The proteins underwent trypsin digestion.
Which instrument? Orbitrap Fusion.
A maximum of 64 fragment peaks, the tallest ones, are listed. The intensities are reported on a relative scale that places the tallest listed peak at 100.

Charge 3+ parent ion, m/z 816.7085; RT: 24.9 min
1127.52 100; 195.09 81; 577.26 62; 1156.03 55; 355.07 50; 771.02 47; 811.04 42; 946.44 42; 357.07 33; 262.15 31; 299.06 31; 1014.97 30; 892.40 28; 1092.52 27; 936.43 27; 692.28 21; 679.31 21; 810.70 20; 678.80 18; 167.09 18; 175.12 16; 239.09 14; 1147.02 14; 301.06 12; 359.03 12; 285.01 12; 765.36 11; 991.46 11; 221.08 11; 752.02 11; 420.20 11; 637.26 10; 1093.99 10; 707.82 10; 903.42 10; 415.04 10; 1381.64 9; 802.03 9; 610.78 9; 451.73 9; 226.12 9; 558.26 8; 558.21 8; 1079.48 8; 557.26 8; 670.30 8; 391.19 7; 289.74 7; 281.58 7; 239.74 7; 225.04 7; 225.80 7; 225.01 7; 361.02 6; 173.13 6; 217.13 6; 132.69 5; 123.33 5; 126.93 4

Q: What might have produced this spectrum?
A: HGPQHSTRPENDTVSLN(deam)GEESR
Chance of being right: 0.99

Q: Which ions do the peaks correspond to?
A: 195.09 is b2; 577.26 is y5; 1156.03 is y21^2+; 771.02 is y21^3+; 811.04 is parent-18^3+ M+1; 946.44 is y17^2+; 262.15 is y2; 1014.97 is y18^2+; 892.40 is y8; 1092.52 is y10; 936.43 is b17^2+; 692.28 is y6; 679.31 is b12^2+ M+1; 810.70 is parent-18^3+; 678.80 is b12^2+; 167.09 is a2; 175.12 is y1; 1147.02 is y21-18^2+; 991.46 is y9; 752.02 is y20^3+; 420.20 is b4; 1093.99 is b20^2+; 226.12 is int(PQ); 557.26 is b5; 391.19 is y3